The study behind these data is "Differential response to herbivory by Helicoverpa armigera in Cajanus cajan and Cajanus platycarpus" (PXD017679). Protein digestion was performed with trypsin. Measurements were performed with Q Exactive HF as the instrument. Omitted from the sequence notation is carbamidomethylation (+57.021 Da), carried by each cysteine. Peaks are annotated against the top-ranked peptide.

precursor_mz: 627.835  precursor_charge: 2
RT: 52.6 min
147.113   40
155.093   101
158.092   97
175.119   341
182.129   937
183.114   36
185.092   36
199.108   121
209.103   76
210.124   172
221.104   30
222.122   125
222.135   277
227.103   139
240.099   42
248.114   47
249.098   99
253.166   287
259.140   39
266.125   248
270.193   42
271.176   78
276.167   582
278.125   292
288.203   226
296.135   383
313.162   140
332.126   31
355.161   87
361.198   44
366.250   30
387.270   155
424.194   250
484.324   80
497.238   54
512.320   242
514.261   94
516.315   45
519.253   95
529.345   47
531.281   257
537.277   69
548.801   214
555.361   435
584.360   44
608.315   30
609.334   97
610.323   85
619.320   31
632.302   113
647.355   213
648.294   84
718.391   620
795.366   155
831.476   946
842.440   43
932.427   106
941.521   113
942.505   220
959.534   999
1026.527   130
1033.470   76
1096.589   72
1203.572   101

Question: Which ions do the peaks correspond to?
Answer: 158.092: y1-NH3, 175.119: y1, 209.103: int. AH, 266.125: int. HQ, 270.193: y2-H2O, 271.176: y2-NH3, 278.125: b3-H2O, 288.203: y2, 296.135: b3, 332.126: int. AME, 387.270: y3, 424.194: b4, 516.315: y4, 537.277: b5, 548.801: y9(2+), 608.315: b6, 619.320: precursor-NH3(2+), 647.355: y5, 718.391: y6, 831.476: y7, 941.521: y8-H2O, 942.505: y8-NH3, 959.534: y8, 1096.589: y9

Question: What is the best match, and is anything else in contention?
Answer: SAHQLAMEVIR
Estimated probability: 99%

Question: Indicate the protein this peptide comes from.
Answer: Sulfite reductase [ferredoxin], chloroplastic (KK1_021645, A0A151TLW0), residues 666 to 676.

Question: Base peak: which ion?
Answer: m/z 959.534 = y8; the last 8 residues (QLAMEVIR), charge 1+.

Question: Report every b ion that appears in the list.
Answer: b3, b4, b5 and b6.

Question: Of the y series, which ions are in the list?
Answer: y1, y2, y3, y4, y5, y6, y7, y8 and y9.